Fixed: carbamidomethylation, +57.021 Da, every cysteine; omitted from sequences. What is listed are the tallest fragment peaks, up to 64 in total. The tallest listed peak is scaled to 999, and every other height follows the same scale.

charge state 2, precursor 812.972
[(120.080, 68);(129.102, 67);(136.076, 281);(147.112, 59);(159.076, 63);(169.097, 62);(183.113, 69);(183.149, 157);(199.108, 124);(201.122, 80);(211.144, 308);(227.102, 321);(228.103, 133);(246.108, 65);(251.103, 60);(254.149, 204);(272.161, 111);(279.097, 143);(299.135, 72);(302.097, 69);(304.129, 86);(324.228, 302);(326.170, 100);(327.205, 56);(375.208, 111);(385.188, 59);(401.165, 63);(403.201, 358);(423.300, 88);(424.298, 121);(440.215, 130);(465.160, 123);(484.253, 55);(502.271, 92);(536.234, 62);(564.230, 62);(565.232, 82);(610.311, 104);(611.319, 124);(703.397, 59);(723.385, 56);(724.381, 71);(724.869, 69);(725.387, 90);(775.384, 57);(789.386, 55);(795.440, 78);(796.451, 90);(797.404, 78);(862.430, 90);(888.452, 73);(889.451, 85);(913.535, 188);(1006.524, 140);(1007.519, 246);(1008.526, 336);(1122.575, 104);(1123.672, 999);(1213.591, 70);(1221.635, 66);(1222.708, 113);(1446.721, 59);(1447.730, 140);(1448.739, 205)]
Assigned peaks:
147.112	y1 +K
703.397	y7
913.535	y9 +PI
1123.672	y11 +PL
201.122	b2 +VT
272.161	b3 +A
403.201	b4 +M
502.271	b5 +V
129.102	y1-H2O
183.113	b2-H2O
254.149	b3-H2O
385.188	b4-H2O
484.253	b5-H2O
375.208	a4
324.228	internal LPI
Plausible peptides:
  VTAMVPLPIAGLLSDK 0.90
Theoretical neutral mass: 1623.9270 Da | Share of listed intensity explained: 34% | Bonds covered: 7 of 15 | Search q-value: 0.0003 | Stretches of unproven order: V1-T2, P6-L7, P8-I9, A10-D15

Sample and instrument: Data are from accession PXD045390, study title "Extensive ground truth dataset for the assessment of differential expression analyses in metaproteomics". Enzyme used for proteolysis: trypsin. Spectra from Orbitrap Exploris 480, fragmentation method HCD.